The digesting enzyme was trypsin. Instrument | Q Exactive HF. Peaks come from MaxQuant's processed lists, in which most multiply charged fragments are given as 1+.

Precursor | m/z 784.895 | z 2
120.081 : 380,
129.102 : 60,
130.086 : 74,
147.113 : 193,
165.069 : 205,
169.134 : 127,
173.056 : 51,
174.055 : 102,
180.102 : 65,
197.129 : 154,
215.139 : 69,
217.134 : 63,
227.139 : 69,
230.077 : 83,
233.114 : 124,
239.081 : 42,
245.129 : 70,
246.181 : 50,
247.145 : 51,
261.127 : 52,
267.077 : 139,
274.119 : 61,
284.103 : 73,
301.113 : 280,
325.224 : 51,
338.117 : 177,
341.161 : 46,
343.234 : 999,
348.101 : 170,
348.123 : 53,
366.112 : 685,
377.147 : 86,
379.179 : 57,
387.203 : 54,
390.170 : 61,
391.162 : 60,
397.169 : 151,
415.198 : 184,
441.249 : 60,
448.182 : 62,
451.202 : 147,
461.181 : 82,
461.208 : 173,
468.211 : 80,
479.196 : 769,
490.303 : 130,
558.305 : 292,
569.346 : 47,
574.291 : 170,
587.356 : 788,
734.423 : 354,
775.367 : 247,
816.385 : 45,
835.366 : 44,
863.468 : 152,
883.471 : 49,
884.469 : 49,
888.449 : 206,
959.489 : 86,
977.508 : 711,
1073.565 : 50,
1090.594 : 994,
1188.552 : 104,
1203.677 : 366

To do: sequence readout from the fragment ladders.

The precursor has m/z 784.895 and charge 2+, which gives a neutral mass of 1567.775 Da.

y series, reading in from the C-terminus, initial value water plus a proton (19.018):
y1 147.113: +128.095 = K
y2 246.181: +99.068 = V
y3 343.234: +97.053 = P
y4 490.303: +147.069 = F
y5 587.356: +97.053 = P
y6 734.423: +147.067 = F
y7 863.468: +129.045 = E
y8 977.508: +114.040 = N
y9 1090.594: +113.086 = L/I
y10 1203.677: +113.083 = L/I
MH+ minus the last y ion: 365.11 = an unread stretch

b series (read from the N-terminus; start 1.007, a proton):
b ion 366.112: +365.105 = an unread stretch
b ion 479.196: +113.084 = L/I
b ion 835.366: +356.170 = an unread stretch

Partial sequence: <gap 365.105>LLNEFPFPVK. Leu and Ile weigh the same, so both are written L.

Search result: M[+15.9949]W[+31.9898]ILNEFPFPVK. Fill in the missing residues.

The gap of 365.105 is M[+15.9949]W[+31.9898], calculated 365.105.
Total: 1567.774 Da calculated, 1567.775 Da from the precursor.

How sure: probable, 90%
Fragment annotation: imm F = 120.081, y1-H2O = 129.102, y1-NH3 = 130.086, y1 = 147.113, internal PV-CO = 169.134, internal PV = 197.129, internal FP-CO = 217.134, internal FP = 245.129, y2 = 246.181, y3-H2O = 325.224, a2 = 338.117, y3 = 343.234, b2-H2O = 348.101, b2 = 366.112, internal NEF = 391.162, b3-CH4SO = 415.198, internal PFPV = 441.249, a3 = 451.202, b3-H2O = 461.181, b3 = 479.196, y4 = 490.303, y5 = 587.356, y6 = 734.423, b6 = 835.366, y7 = 863.468, y8 = 977.508, y9-NH3 = 1073.565, y9 = 1090.594, y10 = 1203.677